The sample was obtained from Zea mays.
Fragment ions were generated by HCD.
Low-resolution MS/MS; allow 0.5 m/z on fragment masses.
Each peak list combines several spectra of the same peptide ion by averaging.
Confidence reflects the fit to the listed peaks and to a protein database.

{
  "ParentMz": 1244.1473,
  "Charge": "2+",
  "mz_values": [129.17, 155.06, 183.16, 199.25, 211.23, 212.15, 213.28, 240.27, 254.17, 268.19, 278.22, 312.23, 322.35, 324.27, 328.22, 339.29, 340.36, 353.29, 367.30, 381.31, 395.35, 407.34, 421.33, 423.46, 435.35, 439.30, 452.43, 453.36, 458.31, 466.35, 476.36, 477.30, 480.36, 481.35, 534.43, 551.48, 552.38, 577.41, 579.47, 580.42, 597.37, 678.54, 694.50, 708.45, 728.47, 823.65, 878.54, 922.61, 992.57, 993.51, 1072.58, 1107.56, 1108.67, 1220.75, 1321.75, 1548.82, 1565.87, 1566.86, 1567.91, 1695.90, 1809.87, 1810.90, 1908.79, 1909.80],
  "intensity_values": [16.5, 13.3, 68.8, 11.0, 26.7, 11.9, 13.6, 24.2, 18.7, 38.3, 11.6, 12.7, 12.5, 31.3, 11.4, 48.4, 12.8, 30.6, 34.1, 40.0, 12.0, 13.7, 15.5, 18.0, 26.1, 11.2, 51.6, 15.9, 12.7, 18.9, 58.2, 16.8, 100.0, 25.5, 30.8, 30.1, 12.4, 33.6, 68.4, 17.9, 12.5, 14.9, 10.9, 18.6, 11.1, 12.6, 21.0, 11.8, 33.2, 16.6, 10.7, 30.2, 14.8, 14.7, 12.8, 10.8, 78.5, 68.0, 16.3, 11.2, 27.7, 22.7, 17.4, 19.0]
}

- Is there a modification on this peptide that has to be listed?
  Modifications to report: none.

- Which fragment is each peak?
  278.22: y2 +MK
476.36: y4 +PT
577.41: y5 +T
708.45: y6 +M
878.54: y8 +GL
992.57: y9 +N
1107.56: y10 +D
1220.75: y11 +I
1321.75: y12 +T
1565.87: y14 +PF
1809.87: y16 +DE
254.17: b3 +VGP
367.30: b4 +I
480.36: b5 +L
579.47: b6 +V
678.54: b7 +V
922.61: b9 +DE
458.31: y4-H2O
1548.82: y14-NH3
339.29: a4
452.43: a5
551.48: a6
129.17: a2 or y1-H2O
477.30: y4 M+1
481.35: b5 M+1
580.42: b6 M+1
993.51: y9 M+1
1108.67: y10 M+1
1566.86: y14 M+1
1810.90: y16 M+1

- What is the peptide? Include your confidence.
  * VGPILVVDEPFTIDNGLMTPTMK - 99%

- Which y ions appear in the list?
  y2, y4, y5, y6, y8, y9, y10, y11, y12, y14 and y16.